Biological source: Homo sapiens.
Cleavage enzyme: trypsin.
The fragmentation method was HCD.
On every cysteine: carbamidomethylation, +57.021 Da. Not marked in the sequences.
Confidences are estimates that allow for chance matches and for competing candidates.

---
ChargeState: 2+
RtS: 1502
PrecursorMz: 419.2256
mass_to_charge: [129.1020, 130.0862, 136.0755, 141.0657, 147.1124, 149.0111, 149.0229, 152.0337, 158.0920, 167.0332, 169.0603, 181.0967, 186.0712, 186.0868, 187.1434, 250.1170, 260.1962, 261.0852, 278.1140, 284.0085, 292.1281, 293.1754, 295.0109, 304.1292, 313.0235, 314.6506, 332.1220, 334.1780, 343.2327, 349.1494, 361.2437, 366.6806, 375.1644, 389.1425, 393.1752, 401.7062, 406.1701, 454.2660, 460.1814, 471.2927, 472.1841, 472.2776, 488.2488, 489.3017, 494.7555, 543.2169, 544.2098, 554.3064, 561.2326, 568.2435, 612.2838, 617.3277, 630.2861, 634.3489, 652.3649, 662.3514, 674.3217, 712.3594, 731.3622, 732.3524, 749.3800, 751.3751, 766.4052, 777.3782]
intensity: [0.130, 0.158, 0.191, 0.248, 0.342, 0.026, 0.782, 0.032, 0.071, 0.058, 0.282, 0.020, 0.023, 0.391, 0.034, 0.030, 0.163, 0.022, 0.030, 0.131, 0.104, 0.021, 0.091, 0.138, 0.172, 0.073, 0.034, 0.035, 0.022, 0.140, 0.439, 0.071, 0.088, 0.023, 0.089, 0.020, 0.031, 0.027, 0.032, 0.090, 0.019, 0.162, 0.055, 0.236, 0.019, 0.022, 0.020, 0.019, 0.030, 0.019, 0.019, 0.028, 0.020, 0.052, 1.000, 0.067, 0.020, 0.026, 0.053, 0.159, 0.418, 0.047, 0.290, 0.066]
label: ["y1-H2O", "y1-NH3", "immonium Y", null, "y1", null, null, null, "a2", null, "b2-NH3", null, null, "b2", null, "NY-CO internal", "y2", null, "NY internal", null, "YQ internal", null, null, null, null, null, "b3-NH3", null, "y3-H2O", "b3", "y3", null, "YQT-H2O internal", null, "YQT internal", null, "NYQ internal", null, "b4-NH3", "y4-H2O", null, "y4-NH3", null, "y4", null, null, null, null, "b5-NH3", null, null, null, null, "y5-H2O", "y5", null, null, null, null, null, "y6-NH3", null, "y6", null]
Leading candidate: ANYQTLK - 0.99
Chemical formula: C37H60N10O12
Theoretical neutral mass: 836.4392 Da
Error: -3.1 ppm
Explained intensity: 65%
Cleavages seen: 6 of 6
Protein: Centrosomal protein of 83 kDa (CEP83, Q9Y592)
Protein positions: 47-53
Taxon: Homo sapiens
Observed mass: 836.437 Da